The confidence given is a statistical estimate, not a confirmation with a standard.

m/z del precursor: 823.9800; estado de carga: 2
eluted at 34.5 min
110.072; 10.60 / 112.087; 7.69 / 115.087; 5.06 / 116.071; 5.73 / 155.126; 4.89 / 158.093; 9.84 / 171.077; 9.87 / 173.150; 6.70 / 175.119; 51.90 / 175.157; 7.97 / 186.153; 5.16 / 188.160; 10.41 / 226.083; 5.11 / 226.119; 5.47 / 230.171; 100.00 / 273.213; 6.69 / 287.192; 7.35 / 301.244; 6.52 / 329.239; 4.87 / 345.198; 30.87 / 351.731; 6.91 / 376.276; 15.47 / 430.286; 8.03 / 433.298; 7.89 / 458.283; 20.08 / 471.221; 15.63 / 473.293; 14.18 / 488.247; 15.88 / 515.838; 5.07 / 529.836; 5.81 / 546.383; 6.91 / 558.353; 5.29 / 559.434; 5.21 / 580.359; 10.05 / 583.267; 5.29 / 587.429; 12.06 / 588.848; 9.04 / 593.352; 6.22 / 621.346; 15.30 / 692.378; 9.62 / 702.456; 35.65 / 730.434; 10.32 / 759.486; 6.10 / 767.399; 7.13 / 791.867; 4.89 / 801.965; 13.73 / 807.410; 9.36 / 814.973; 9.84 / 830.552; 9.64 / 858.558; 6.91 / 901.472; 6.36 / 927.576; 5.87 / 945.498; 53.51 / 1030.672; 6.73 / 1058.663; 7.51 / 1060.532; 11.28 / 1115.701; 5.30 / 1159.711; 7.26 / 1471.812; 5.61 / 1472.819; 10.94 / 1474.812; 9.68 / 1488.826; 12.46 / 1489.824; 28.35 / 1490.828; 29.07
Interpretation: [+229.1629]-K[+229.1629]DGVSITPSER
Probability correct: 0.99
Alternative assignments: none found
Modifications: a TMT 6/10/11-plex tag on the N-terminus and a TMT 6/10/11-plex tag on K1 | Calculated monoisotopic mass: 1645.9405 Da | Intensity explained: 47% | Bonds covered: 6 of 10 | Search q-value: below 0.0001 | Order taken from the database: G3-S5, P8-E10
Ions assigned: 112.09 [immonium R-NH3], 158.09 [y1-NH3], 175.12 [y1], 230.17 [intact tag], 471.22 [y4-NH3], 473.29 [b5²⁺], 488.25 [y4], 529.84 [b6²⁺], 559.43 [a1], 580.36 [b7²⁺], 587.43 [b1], 702.46 [b2], 814.97 [precursor-H2O²⁺], 927.58 [b5-H2O], 945.50 [y9], 1030.67 [a6], 1058.66 [b6], 1060.53 [y10], 1159.71 [b7]

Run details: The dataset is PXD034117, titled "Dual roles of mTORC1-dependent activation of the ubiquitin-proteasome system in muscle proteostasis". Sample from Mus musculus. Experimental condition: material: skeletal muscle. Protease for the digest: trypsin. Note that the instrument was Q Exactive HF.